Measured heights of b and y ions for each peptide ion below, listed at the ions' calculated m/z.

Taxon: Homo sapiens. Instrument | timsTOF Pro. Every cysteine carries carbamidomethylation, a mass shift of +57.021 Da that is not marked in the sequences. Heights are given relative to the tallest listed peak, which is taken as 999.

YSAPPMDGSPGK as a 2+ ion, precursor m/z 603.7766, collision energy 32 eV
301.187 605 y3
445.241 422 y5
788.361 999 y8
885.413 697 y9
956.451 520 y10
1043.483 598 y11

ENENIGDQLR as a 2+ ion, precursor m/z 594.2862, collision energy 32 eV
244.093 440 b2
416.262 38 y3
487.178 538 b4
531.289 135 y4
588.310 999 y5
701.394 563 y6
815.437 203 y7
944.480 207 y8

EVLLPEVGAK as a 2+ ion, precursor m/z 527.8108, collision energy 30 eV
342.202 285 b3
374.240 218 y4
600.335 999 y6
713.419 135 y7
826.503 310 y8

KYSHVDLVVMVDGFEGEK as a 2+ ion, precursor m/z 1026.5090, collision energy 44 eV
462.219 714 y4
615.325 999 b5
730.352 158 b6
843.436 158 b7
942.504 240 b8
1110.514 511 y10
1322.666 421 y12

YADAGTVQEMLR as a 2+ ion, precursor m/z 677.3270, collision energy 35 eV
235.108 303 b2
350.135 280 b3
419.243 178 y3
421.172 354 b4
548.286 159 y4
579.241 164 b6
676.345 235 y5
678.309 303 b7
775.413 999 y6
876.461 167 y7
933.482 266 y8
1004.519 243 y9
1119.546 289 y10
1190.583 113 y11

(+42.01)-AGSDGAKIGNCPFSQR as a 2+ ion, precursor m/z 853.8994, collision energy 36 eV
373.135 999 b4
430.157 252 b5
501.194 892 b6
629.289 999 b7
1078.510 534 y9
1206.605 417 y10
1334.663 223 y12
1404.621 582 b14

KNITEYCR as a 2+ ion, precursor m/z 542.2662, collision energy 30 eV
356.229 494 b3
498.213 467 y3
627.255 668 y4
728.303 510 y5
841.387 250 y6
955.430 999 y7

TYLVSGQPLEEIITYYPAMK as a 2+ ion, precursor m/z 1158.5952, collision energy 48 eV
265.118 723 b2
378.202 324 b3
446.243 586 y4
477.271 613 b4
564.303 999 b5
609.307 462 y5
749.383 400 b7
772.370 641 y6
959.520 234 b9
986.502 668 y8
1567.808 606 y13